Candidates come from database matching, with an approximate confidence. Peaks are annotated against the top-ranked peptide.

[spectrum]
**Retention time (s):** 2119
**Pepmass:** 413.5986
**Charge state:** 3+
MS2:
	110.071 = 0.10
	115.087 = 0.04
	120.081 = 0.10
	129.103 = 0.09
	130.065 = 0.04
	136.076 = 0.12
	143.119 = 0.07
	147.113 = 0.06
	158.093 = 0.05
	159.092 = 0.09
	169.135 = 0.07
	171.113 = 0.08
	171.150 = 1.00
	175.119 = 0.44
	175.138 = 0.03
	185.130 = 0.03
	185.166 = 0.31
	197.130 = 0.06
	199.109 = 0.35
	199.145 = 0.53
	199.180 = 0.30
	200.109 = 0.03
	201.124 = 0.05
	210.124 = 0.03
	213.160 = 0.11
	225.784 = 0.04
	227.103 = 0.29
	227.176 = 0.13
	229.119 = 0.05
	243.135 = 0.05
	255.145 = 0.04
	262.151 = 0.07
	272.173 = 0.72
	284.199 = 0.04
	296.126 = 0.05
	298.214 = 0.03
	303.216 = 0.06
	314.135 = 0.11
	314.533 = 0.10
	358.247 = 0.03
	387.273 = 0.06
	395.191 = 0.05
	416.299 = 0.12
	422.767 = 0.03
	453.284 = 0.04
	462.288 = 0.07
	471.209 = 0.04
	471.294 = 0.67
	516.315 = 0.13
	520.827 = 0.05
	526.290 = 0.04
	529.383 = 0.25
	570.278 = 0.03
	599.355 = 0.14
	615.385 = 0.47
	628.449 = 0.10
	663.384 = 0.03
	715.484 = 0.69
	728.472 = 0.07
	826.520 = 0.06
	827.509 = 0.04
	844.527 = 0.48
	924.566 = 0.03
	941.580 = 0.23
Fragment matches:
a2: 171.150
y6: 715.484
y8++: 471.294
b2: 199.145
y7: 844.527
y1: 175.119
int PE-CO: 199.109
int VL-CO: 185.166
int LL-CO: 199.180
int PE: 227.103
y4: 529.383
y8: 941.580
int LL: 227.176
y3: 416.299
int VL: 213.160
int PES: 314.135
y5: 628.449
y8+++: 314.533
y8-H2O++: 462.288
int VP-CO: 169.135
y2: 303.216
int VP: 197.130
y7-H2O: 826.520
int PES-H2O: 296.126
y1-NH3: 158.093
y9++: 520.827
int PESVL: 526.290
y6++: 358.247
b3: 298.214
y7++: 422.767
int PE-CO isotope: 200.109
Shortlist:
1) VVVPESVLLKR	99%
Modified residues: none; Calculated mass: 1237.7758 Da; Precursor mass error: -1.5 ppm; Matched intensity: 69%; Backbone bonds with an ion: 9 of 10; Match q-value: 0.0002; Taxon: Triticum aestivum; Order not fixed by the main ion series: none

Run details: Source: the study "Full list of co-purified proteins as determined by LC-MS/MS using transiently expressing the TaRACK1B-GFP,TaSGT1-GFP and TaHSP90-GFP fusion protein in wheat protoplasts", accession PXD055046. Biological source: Triticum aestivum. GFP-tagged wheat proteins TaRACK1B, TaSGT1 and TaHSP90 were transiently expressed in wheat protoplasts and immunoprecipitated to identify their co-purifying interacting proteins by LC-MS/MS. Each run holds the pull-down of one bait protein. Protoplasts harvested 16 h after transfection, lysed, immunoprecipitated on beads, glycine elution; SDS lysis, overnight trypsin digestion, C18 desalting; nanoLC (Easy nLC) Q Exactive LC-MS/MS, data-dependent acquisition. Sample details: material: protoplasts; genotype: transient expression of TaSGT1-GFP; treatment: bait TaSGT1-GFP; time: 16 h after transfection; extract: immunoprecipitation eluate. Proteolysis was carried out with trypsin. The spectra were recorded with HCD fragmentation.